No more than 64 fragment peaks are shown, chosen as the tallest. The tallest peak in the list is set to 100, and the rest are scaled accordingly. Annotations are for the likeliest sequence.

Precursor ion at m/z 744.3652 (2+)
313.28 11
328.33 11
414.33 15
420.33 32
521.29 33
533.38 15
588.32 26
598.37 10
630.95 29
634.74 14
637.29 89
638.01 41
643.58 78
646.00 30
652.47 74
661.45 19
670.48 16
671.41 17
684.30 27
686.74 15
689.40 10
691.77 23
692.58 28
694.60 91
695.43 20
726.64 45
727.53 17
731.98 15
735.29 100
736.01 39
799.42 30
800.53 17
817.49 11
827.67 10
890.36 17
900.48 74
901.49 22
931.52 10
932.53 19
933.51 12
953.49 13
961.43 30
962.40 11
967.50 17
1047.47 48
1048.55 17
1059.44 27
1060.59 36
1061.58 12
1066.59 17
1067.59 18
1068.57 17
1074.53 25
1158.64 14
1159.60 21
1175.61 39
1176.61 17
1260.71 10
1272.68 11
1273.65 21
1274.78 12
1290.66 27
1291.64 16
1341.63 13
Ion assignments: 313.28 b3 | 420.33 y3 | 521.29 y4 | 588.32 b5 | 652.47 y10^2 | 671.41 b6-18 | 684.30 y5 | 689.40 b6 | 735.29 precursor-18^2 | 799.42 y6 | 800.53 y6 isotope | 900.48 y7 | 901.49 y7 isotope | 967.50 b8 | 1047.47 y8 | 1048.55 y8 isotope | 1175.61 y9 | 1176.61 y9 isotope | 1341.63 b11
Top candidate: AIQQFTDYTC[Carbamidomethyl]LK
Certainty: 99%
Calculated mass: 1486.7126 Da
Error: +2.2 ppm
Bonds covered: 9 of 11
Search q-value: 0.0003
Order taken from the database: A1-I2, C10-L11

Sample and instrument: The sample is from Magallana gigas. Sample details: material: gill mitochondria; extract: phosphoprotein-enriched mitochondrial proteins. Digestion protease: trypsin. Fragmented using CID. Fragment m/z values are accurate only to about 0.5.